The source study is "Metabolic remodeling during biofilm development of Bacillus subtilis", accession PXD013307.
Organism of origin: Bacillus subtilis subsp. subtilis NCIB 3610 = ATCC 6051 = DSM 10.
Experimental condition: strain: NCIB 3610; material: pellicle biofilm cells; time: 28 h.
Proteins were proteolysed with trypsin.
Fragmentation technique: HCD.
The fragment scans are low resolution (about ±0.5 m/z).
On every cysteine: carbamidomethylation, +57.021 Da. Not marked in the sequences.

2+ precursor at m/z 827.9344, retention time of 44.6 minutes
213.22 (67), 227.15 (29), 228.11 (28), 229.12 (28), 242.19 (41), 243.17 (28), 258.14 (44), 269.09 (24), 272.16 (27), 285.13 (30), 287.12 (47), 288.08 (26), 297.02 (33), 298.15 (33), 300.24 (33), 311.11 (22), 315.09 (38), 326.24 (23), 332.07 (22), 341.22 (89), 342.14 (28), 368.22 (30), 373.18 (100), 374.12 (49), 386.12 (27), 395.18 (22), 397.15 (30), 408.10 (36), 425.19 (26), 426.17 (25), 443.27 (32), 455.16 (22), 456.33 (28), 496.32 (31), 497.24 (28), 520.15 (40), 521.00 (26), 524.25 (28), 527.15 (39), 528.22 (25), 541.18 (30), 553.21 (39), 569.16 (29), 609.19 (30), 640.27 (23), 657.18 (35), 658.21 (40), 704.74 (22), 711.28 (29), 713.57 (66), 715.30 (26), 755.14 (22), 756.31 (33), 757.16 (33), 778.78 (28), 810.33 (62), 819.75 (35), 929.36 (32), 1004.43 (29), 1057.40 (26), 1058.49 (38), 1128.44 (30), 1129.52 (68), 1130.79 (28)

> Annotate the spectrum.
373.18: y(3) +PEK, 520.15: y(4) +F, 657.18: y(5) +H, 1057.40: y(9), 1128.44: y(10) +A, 213.22: b(2) +VL, 341.22: b(3) +Q, 527.15: b(4) +W, 640.27: y(5)-NH3

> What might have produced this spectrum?
* VLQWAETGIHFPEK | high, 99%

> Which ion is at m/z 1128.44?
Identity of m/z 1128.44: y(10) - the last 10 residues (AETGIHFPEK), charge 1+.

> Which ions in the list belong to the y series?
y3, y4, y5, y9 and y10.